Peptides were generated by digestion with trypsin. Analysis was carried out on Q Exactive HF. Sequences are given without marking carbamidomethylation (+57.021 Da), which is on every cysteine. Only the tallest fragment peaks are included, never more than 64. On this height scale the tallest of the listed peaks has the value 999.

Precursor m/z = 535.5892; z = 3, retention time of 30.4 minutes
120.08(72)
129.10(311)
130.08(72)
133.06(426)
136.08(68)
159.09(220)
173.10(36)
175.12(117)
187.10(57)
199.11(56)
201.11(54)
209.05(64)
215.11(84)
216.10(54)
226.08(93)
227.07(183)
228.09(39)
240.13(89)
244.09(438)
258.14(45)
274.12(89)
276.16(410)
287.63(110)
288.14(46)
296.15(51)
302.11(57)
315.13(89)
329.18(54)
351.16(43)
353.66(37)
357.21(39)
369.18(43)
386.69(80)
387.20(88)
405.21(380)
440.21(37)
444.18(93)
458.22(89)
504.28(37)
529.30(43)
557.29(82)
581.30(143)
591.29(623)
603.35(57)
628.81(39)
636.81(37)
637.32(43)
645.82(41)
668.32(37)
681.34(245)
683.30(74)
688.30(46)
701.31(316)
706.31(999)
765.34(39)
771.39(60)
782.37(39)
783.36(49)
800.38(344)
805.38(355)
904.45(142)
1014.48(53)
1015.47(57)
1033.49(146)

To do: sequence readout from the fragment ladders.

The precursor is at m/z 535.5892, its charge is 3+, and its neutral mass is 1603.746 Da.

Beginning at water plus a proton (19.018), read the y ions from the C-terminus:
y1 175.12: +156.10 = R
y2 276.16: +101.04 = T
y3 405.21: +129.05 = E
y4 591.29: +186.08 = W
y5 706.31: +115.02 = D
y6 805.38: +99.07 = V
y7 904.45: +99.07 = V
y8 1033.49: +129.04 = E
Last y ion to whole peptide (MH+): 571.26 = a gap, left open

b ions in order from the N-terminus, measured from a proton (1.007):
b2 244.09: +243.08 = a gap, perhaps D + Q, or E + N, or G + W
b3 315.13: +71.04 = A
b4 444.18: +129.05 = E
b6 701.31: +257.13 = a gap, perhaps A + W, or E + K, or R + T
b7 800.38: +99.07 = V
b9 1014.48: +214.10 = a gap, perhaps D + V

Between the cleavages of b 444.18 and y 1033.49, by the precursor mass: 128.09 = K

So far the sequence reads <243.08>AEKEVVDWETR, with masses in place of the unread parts.

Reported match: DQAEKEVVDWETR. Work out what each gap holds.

243.08: DQ, 243.086 by calculation
Whole peptide: calculated 1603.748 Da, measured 1603.746.

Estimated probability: 0.99
Assigned peaks:
mz,ion
706.31,y5
591.29,y4
244.09,b2
276.16,y2
405.21,y3
805.38,y6
800.38,b7
701.31,b6
681.34,y11++
159.09,W immonium
227.07,b2-NH3
1033.49,y8
581.30,y9++
904.45,y7
175.12,y1
287.63,y4-NH3++
226.08,b2-H2O
444.18,b4
315.13,b3
240.13,int EK-H2O
458.22,int AEKE
274.12,int DW-CO
387.20,y3-H2O
683.30,b6-H2O
1015.47,b9 iso1
302.11,int DW
216.10,a2
1014.48,b9
296.15,y4++
783.36,b7-NH3
688.30,y5-H2O
258.14,int EK
351.16,b6++
637.32,y10-H2O++ iso1
645.82,y10++
357.21,int KEV
782.37,b7-H2O
353.66,y5++
636.81,y10-H2O++